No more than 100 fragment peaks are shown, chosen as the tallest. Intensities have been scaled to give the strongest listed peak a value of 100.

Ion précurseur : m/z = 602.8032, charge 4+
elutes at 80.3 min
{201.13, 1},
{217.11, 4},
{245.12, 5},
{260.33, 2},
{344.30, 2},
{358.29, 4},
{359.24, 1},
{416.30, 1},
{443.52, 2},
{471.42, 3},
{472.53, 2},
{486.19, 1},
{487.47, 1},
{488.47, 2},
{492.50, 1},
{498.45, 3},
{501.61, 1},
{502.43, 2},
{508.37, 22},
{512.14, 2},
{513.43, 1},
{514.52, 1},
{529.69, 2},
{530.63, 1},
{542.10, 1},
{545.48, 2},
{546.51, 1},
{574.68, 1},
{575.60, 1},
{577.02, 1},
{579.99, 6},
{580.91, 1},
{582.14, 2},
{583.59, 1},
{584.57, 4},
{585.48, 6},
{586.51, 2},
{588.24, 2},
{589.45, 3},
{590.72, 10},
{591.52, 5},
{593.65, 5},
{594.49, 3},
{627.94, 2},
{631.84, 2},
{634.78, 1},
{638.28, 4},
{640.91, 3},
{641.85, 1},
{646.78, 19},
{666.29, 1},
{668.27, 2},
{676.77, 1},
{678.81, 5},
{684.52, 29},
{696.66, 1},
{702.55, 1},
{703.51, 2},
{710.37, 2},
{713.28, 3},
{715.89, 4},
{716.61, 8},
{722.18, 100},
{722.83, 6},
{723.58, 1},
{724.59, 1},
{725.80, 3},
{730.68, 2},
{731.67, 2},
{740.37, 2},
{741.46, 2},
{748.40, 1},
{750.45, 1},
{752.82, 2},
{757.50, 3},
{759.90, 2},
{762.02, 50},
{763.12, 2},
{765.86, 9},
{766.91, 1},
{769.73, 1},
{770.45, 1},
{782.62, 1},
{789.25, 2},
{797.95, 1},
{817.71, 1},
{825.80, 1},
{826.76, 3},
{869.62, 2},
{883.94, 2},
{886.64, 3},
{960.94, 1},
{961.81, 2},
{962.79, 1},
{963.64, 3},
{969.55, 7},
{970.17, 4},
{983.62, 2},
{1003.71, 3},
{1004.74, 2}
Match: LMILGNDEPYNNEFK(+8.01)K(+8.01)DESK(+8.01)
Conf.: firm
Mods: a heavy SILAC label on K15, a heavy SILAC label on K16 and a heavy SILAC label on K20 | Molecular formula: C86[13C]18H162N20[15N]6O36S | Backbone bonds with an ion: 7 of 19 | Source protein: Probable quinol oxidase subunit 2 (qoxA, Q99V36) | Position in protein: 323-342 | Protein's organism: Staphylococcus aureus | Neutral mass: 2407.184 Da | Order taken from the database: G5-D7, Y10-K20
Annotated peaks:
mz,ion
722.18,y18+++
762.02,y12++
684.52,y17+++
508.37,y12+++
646.78,y16+++
765.86,y19+++
969.55,y16++
245.12,b2+
358.29,b3+
217.11,a2+
471.42,b4+
757.50,b7+
713.28,y11++

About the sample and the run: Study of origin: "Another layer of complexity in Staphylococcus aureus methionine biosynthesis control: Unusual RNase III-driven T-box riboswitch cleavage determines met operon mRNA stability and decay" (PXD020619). organism=Staphylococcus aureus subsp. aureus str. Newman. The digesting enzyme was trypsin. Fragmentation was carried out by CID. The fragment scans are low resolution (about ±0.5 m/z).